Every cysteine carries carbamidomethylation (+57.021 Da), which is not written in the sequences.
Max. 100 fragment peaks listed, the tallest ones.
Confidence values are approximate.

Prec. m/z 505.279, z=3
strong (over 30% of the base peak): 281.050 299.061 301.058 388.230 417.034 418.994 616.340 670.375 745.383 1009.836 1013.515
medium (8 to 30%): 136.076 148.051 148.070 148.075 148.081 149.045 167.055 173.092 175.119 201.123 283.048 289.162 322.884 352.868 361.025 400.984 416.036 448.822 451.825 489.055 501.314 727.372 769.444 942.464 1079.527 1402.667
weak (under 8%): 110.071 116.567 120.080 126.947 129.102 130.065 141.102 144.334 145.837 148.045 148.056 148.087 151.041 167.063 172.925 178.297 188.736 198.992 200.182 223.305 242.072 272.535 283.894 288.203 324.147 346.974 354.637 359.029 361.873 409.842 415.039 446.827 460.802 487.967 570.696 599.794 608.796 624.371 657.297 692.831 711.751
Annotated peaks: 745.383 -> y6; 616.340 -> y5; 388.230 -> y3; 670.375 -> b6; 1013.515 -> b9; 289.162 -> y2; 501.314 -> y4; 175.119 -> y1; 727.372 -> y6-H2O; 769.444 -> b7
Candidate sequences:
#1 AKLES[Formyl]LVEDLVNR	85%
#2 other	15%
PTMs: formylation on S5; Elemental formula: C65H112N18O23; Theoretical neutral mass: 1512.8148 Da; Backbone bonds with an ion: 7 of 12; Precursor neutral mass: 1512.815 Da; Order taken from the database: A1-L6

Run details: Peptides were generated by digestion with trypsin. The peptides were measured on Orbitrap Fusion Lumos. Note that fragments of known charge are reported as if singly charged.